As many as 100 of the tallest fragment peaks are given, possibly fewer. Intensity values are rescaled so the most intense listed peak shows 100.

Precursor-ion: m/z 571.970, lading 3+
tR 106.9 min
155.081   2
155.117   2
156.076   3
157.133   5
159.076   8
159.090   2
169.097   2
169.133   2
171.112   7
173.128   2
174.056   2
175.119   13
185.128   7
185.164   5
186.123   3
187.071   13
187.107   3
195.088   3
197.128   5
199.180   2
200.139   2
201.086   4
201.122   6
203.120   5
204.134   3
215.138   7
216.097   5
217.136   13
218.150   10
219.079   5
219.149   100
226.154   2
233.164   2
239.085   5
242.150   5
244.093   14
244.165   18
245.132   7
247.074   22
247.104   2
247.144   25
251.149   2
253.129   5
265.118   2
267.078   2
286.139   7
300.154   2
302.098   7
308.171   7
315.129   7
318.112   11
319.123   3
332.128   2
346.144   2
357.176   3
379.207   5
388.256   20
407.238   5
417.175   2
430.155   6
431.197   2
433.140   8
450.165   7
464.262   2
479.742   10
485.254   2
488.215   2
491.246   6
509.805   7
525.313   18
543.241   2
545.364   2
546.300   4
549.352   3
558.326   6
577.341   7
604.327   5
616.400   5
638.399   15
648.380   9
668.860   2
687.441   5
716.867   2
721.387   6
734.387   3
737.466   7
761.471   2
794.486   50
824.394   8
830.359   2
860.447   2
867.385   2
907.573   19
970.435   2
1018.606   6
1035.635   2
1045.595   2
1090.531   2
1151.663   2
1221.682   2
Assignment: FVMDADQLGVLHGLAK (confident)
PTMs: none | Explained intensity: 64% | Protein match: Methyltransferase (SPO2108, Q5LRL7) | Location: 396-411
Fragment annotation: LA-CO internal (157.133); DA-CO internal (159.076); LG internal (171.112); LA internal (185.128); DA internal (187.071); HG internal (195.088); y2-H2O (200.139); y2-NH3 (201.122); DQ-CO internal (216.097); y2 (218.150); MD-CO internal (219.079); a2 (219.149); QL internal (242.150); DQ internal (244.093); MD internal (247.074); b2 (247.144); LH internal (251.149); DAD internal (302.098); LHG internal (308.171); ADQ internal (315.129); MDA internal (318.112); VMD internal (346.144); DQL internal (357.176); HGLA internal (379.207); y4 (388.256); GVLH internal (407.238); DADQ internal (430.155); MDAD internal (433.140); y10-NH3^2 (509.805); y5 (525.313); y6 (638.399); y13^2 (668.860); y14^2 (734.387); y7 (737.466); y8 (794.486); y9 (907.573); y10-NH3 (1018.606); y10 (1035.635); y12 (1221.682)

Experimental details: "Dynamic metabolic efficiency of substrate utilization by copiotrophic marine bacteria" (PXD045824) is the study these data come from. The study's record names Alteromonas macleodii and Ruegeria pomeroyi DSS-3. Sample conditions: strain: DSS-3; material: cells; medium: acetate. Cleaved with trypsin. Spectra were acquired on Orbitrap Fusion.